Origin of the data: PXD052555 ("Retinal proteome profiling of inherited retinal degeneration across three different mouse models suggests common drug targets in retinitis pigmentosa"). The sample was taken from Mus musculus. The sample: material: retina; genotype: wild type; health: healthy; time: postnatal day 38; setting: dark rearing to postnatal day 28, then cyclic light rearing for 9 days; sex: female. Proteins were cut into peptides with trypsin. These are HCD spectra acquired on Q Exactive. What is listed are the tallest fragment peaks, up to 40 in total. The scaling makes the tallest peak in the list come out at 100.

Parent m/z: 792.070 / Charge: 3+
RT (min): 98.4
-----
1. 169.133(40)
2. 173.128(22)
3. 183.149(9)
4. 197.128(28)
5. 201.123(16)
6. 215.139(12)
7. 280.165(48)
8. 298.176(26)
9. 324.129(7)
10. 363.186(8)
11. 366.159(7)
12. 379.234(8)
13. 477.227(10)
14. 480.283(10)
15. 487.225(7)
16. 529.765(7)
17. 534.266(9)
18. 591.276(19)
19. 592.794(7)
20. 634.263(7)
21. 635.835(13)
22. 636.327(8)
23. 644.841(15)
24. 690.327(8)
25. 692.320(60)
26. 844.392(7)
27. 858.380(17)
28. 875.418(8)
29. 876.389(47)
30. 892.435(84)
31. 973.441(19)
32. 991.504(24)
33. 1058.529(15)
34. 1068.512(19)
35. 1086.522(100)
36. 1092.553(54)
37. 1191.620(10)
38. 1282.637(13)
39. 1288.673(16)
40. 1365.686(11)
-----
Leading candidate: EIYFHGEPIPVTVTVTNNTDK
Reliability: high, 99%
Lower-ranked matches: none close
Molecular formula: C107H164N26O35
Monoisotopic mass: 2373.1852 Da
Explained intensity: 91%
Cleavages seen: 12 of 20
Protein match: S-arrestin (Sag, P20443)
Position in protein: 213-233
Species: Mus musculus
Residues whose order the peaks leave open: E1-H5, G6-E7, T14-V15, T19-K21
Marked peaks: internal PV-CO = 169.13 | internal VT-CO = 173.13 | internal PV = 197.13 | internal VT = 201.12 | a(2) = 215.14 | internal PVT-H2O = 280.17 | internal PVT = 298.18 | internal HGE = 324.13 | y(3) = 363.19 | y(4) = 477.23 | b(8)^2+ = 487.23 | y(5) = 591.28 | y(12)-H2O^2+ = 635.84 | y(12)-NH3^2+ = 636.33 | y(12)^2+ = 644.84 | b(5) = 690.33 | y(6) = 692.32 | b(7)-H2O = 858.38 | b(7) = 876.39 | y(8) = 892.44 | b(8) = 973.44 | y(9) = 991.50 | a(9) = 1058.53 | b(9)-H2O = 1068.51 | b(9) = 1086.52 | y(10) = 1092.55 | y(11) = 1191.62 | b(11) = 1282.64 | y(12) = 1288.67 | b(12)-H2O = 1365.69